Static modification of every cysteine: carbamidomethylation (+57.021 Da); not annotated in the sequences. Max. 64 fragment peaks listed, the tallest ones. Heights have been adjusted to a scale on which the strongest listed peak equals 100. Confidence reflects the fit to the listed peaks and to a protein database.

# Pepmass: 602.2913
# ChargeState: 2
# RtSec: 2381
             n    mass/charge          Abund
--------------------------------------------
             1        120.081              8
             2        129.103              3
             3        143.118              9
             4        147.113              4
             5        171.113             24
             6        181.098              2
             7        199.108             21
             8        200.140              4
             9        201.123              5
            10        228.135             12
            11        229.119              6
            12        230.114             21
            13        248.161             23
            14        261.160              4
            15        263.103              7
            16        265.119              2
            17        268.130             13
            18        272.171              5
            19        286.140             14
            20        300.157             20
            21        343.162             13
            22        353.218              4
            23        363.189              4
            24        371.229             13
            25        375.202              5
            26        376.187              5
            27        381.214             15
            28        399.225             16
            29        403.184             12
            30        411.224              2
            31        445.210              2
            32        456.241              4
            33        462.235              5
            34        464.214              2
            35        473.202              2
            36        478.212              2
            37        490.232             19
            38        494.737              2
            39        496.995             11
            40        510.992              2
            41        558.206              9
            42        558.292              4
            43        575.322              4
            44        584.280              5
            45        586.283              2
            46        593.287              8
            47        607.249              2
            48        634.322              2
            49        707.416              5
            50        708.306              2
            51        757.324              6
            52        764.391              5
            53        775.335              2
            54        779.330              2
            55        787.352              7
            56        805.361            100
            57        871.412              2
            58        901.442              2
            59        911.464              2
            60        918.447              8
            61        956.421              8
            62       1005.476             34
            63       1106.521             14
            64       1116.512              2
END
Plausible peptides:
  PTSLPTEDDTK | 0.99
Theoretical neutral mass: 1202.5667 Da; Precursor error: +1.1 ppm; Intensity explained: 61%; Protein's organism: Homo sapiens; Order taken from the database: T6-E7
Fragment matches: 147.113 [y(1) +K]; 248.161 [y(2) +T]; 363.189 [y(3) +D]; 478.212 [y(4) +D]; 708.306 [y(6) +TE]; 805.361 [y(7) +P]; 403.184 [y(7)++]; 918.447 [y(8) +L]; 1005.476 [y(9) +S]; 1106.521 [y(10) +T]; 199.108 [b(2) +PT]; 286.140 [b(3) +S]; 399.225 [b(4) +L]; 956.421 [b(9)]; 129.103 [y(1)-H2O]; 787.352 [y(7)-H2O]; 181.098 [b(2)-H2O]; 268.130 [b(3)-H2O]; 381.214 [b(4)-H2O]; 171.113 [a(2)]; 371.229 [a(4)]; 593.287 [p-H2O++]; 201.123 [int(SL)]; 558.206 [int(PTEDD)]

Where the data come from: Sample: Homo sapiens. Fragment ions were generated by HCD.